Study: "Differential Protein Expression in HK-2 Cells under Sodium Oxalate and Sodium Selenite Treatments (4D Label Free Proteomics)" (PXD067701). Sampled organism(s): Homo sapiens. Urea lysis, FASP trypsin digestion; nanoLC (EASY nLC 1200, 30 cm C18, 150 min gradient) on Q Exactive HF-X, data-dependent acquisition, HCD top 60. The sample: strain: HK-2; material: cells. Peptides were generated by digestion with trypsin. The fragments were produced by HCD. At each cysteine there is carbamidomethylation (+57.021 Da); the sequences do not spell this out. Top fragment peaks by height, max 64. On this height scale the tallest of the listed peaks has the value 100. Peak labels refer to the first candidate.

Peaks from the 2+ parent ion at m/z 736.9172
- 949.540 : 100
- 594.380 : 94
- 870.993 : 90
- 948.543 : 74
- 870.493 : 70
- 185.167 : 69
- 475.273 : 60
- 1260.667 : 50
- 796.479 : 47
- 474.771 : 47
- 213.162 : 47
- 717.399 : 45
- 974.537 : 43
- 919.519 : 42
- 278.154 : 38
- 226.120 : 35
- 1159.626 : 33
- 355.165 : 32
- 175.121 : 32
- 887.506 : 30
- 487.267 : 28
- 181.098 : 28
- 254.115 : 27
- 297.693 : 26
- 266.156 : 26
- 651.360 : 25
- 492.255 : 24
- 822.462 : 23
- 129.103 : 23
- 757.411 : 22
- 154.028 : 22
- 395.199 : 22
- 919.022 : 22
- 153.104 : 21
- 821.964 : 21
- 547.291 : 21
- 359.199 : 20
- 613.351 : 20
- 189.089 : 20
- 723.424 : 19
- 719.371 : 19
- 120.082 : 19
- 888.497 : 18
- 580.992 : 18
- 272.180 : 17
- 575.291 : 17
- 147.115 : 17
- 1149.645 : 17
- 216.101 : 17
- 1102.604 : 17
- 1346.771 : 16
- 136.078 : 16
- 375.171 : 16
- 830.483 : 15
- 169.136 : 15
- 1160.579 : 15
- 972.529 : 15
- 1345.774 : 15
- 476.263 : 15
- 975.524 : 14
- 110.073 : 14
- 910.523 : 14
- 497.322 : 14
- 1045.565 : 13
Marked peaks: 175.121 -> y1; 547.291 -> y5; 717.399 -> y7; 830.483 -> y8; 887.506 -> y9; 974.537 -> y10; 1045.565 -> y11; 1102.604 -> y12; 1159.626 -> y13; 1260.667 -> y14; 213.162 -> b2; 185.167 -> a2; 216.101 -> int TGG
Proposed peptide: VITGGASGLGLATAER
Posterior probability: 0.99
Also possible: none
Modified residues: none; Molecular formula: C62H109N19O22; Monoisotopic mass: 1471.7995 Da; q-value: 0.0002; Termini: one end was not made by the enzyme; Order not shown by the fragments: V1-I2, G10-L11, A12-E15